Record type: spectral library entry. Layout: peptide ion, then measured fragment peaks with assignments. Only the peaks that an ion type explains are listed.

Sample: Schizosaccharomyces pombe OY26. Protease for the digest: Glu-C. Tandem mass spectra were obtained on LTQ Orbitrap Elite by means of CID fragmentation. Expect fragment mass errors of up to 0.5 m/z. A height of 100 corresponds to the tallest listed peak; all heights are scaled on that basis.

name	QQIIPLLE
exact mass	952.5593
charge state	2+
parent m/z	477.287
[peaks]
#1 (148.2 : 19) <y1>
#2 (239.2 : 2) <b2-H2O>
#3 (243.2 : 3) <y2-H2O>
#4 (261.3 : 33) <y2>
#5 (352.3 : 11) <b3-H2O>
#6 (353.2 : 20) <b3-NH3>
#7 (370.2 : 9) <b3>
#8 (483.3 : 13) <b4>
#9 (580.5 : 6) <b5>
#10 (675.6 : 4) <b6-H2O>
#11 (693.5 : 80) <b6>
#12 (694.5 : 5) <b6 M+1>
#13 (789.6 : 5) <b7-NH3>
#14 (806.6 : 100) <b7>
#15 (807.7 : 10) <b7 M+1>
$$$$
Confidence in the match: very strong

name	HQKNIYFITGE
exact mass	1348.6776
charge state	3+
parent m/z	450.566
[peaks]
#1 (147.9 : 9) <y1>
#2 (205.0 : 18) <y2>
#3 (306.1 : 9) <y3>
#4 (419.2 : 4) <y4>
#5 (522.9 : 46) <b8++>
#6 (564.5 : 27) <b9-H2O++>
#7 (573.4 : 100) <b9++>
#8 (593.1 : 17) <b10-H2O++>
#9 (602.0 : 60) <b10++>
$$$$
Confidence in the match: very strong

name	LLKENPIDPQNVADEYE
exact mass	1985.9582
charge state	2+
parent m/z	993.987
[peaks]
#1 (311.1 : 3) <y2>
#2 (581.4 : 3) <b5-NH3>
#3 (598.5 : 11) <b5>
#4 (608.3 : 3) <y5-H2O>
#5 (626.3 : 5) <y5>
#6 (790.5 : 6) <b7-H2O>
#7 (791.6 : 7) <b7-NH3>
#8 (792.6 : 4) <b7-NH3 M+1>
#9 (808.5 : 19) <b7>
#10 (809.5 : 8) <b7 M+1>
#11 (839.2 : 8) <b15++ or y7>
#12 (905.6 : 7) <b8-H2O>
#13 (906.6 : 10) <b8-NH3>
#14 (907.5 : 3) <b8-NH3 M+1>
#15 (923.6 : 100) <b8>
#16 (924.6 : 49) <b8 M+1>
#17 (1047.5 : 5) <y9-NH3>
#18 (1064.5 : 82) <y9>
#19 (1065.5 : 42) <y9 M+1>
#20 (1148.7 : 7) <b10>
#21 (1149.7 : 5) <b10 M+1>
#22 (1179.5 : 13) <y10>
#23 (1180.6 : 11) <y10 M+1>
#24 (1262.7 : 4) <b11>
#25 (1361.8 : 15) <b12>
#26 (1362.9 : 10) <b12 M+1>
#27 (1389.7 : 14) <y12>
#28 (1390.7 : 9) <y12 M+1>
#29 (1432.9 : 10) <b13>
#30 (1433.9 : 6) <b13 M+1>
#31 (1677.0 : 3) <b15>
#32 (1678.2 : 3) <b15 M+1>
$$$$
Confidence in the match: very strong

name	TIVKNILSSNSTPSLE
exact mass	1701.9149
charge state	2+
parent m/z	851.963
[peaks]
#1 (445.2 : 100) <y4>
#2 (446.2 : 28) <y4 M+1>
#3 (546.3 : 14) <y5>
#4 (556.3 : 9) <b5>
#5 (652.3 : 13) <b6-NH3>
#6 (669.4 : 25) <b6>
#7 (670.3 : 13) <b6 M+1>
#8 (747.4 : 16) <y7>
#9 (765.5 : 8) <b7-NH3>
#10 (782.5 : 68) <b7>
#11 (783.5 : 37) <b7 M+1>
#12 (869.5 : 13) <b8>
#13 (921.4 : 40) <y9>
#14 (922.4 : 22) <y9 M+1>
#15 (956.5 : 15) <b9>
#16 (1016.6 : 8) <y10-H2O>
#17 (1034.4 : 16) <y10>
#18 (1035.5 : 10) <y10 M+1>
#19 (1070.6 : 16) <b10>
#20 (1071.6 : 8) <b10 M+1>
#21 (1157.6 : 9) <b11>
#22 (1158.5 : 8) <b11 M+1>
#23 (1240.7 : 14) <b12-H2O>
#24 (1241.7 : 18) <b12-NH3>
#25 (1242.7 : 10) <b12-NH3 M+1>
#26 (1258.7 : 75) <b12>
#27 (1259.7 : 49) <b12 M+1>
$$$$
Confidence in the match: very strong